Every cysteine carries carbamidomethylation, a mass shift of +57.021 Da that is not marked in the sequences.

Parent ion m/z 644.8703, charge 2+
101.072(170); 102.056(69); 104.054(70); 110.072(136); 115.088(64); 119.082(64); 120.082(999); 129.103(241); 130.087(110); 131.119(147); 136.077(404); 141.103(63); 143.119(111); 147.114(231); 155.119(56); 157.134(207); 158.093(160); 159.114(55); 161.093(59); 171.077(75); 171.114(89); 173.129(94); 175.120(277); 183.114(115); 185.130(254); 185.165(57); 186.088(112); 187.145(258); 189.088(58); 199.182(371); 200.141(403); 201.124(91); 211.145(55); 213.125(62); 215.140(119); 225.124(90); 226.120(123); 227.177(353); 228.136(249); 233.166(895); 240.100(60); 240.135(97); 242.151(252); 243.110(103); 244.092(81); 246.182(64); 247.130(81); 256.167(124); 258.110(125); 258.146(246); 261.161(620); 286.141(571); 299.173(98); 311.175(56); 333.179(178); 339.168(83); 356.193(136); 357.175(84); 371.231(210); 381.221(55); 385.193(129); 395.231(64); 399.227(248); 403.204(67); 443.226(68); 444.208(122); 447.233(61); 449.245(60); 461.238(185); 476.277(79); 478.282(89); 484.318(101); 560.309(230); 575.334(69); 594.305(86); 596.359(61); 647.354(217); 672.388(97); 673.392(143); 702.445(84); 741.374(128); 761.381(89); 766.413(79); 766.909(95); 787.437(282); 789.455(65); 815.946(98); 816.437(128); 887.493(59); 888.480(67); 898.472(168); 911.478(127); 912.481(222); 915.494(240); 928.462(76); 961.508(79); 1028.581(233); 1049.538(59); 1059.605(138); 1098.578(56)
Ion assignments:
imm(Q): 101.072
imm(E): 102.056
imm(F): 120.082
y1-H2O: 129.103
y1-NH3: 130.087
y1: 147.114
a2: 233.166
y2-H2O: 258.146
b2: 261.161
y3: 333.179
IQN internal: 356.193
y4-H2O: 443.226
y4-NH3: 444.208
y8-H2O++: 449.245
y4: 461.238
y5: 560.309
y6: 673.392
y7: 787.437
y8-NH3: 898.472
y8: 915.494
y9: 1028.581
Leading candidate: FLIQNIVQGEK (99%)
Modified residues: none
Error: +5.7 ppm
Explained intensity: 36%
Cleavages seen: 8 of 10
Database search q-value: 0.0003
Measured neutral mass: 1287.726 Da
Looks chimeric with: TSSVGLFFGAGSR/2 at m/z 643.33, with y1 175.120, b2 189.088, y5 447.233, y6 594.305, y7 741.374, y9 911.478

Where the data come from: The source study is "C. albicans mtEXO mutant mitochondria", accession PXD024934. This one is from Candida albicans. Conditions of this sample: material: isolated mitochondria; extract: FASP trypsin digest. Peptides were produced with trypsin as the protease. Acquisition: HCD on LTQ Orbitrap Elite.